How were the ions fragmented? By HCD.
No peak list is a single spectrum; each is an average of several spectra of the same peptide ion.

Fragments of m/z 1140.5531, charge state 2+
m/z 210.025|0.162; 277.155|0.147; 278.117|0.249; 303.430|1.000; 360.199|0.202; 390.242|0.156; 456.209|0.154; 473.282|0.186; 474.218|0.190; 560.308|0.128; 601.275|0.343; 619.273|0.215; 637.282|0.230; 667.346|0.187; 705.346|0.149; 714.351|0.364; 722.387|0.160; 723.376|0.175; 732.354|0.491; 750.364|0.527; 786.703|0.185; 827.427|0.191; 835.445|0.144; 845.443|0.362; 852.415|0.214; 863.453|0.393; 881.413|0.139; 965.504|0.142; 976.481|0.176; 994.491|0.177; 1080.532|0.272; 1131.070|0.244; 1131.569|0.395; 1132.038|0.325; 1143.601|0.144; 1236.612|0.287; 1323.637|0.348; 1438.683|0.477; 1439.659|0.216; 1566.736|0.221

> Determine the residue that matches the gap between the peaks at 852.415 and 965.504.
The peaks are 113.089 apart, matching leucine or isoleucine (L/I) with residue mass 113.084.

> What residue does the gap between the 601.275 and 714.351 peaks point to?
Gap of 113.076 observed, consistent with residue mass 113.084 for leucine or isoleucine (L/I).

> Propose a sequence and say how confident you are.
1. (cm)-VSNELLQDSGVDIESYLANR (99%)

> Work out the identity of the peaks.
360.199 -> y3 | 473.282 -> y4 | 601.275 -> b5 | 714.351 -> b6 | 723.376 -> y6 | 852.415 -> y7 | 965.504 -> y8 | 1080.532 -> y9 | 1131.569 -> precursor-H2O++ | 1132.038 -> precursor-NH3++ | 1236.612 -> y11 | 1323.637 -> y12 | 1438.683 -> y13 | 1566.736 -> y14

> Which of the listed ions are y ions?
y3, y4, y6, y7, y8, y9, y11, y12, y13 and y14.

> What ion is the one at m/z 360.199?
The peak at m/z 360.199 is the ion y3, which here means the last 3 residues (ANR), charge 1+.

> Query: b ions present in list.
b5 and b6.